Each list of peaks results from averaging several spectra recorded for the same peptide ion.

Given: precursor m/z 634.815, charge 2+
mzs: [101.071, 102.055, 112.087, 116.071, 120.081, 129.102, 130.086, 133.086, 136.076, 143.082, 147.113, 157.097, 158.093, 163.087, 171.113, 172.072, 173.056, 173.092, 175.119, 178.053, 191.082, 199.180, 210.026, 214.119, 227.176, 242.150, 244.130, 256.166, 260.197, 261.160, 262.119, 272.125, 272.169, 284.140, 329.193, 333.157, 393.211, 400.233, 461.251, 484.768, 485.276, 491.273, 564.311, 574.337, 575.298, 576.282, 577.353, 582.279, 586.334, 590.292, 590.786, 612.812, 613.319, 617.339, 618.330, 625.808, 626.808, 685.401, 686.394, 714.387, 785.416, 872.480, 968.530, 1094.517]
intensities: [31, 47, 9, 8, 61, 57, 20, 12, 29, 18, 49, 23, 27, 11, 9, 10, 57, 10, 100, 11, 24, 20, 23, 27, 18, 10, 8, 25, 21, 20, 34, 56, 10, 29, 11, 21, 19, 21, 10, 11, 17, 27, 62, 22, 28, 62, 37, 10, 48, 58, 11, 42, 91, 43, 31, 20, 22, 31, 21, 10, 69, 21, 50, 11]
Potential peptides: not identified

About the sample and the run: In terms of species, the sample is from Mus musculus. These are HCD spectra.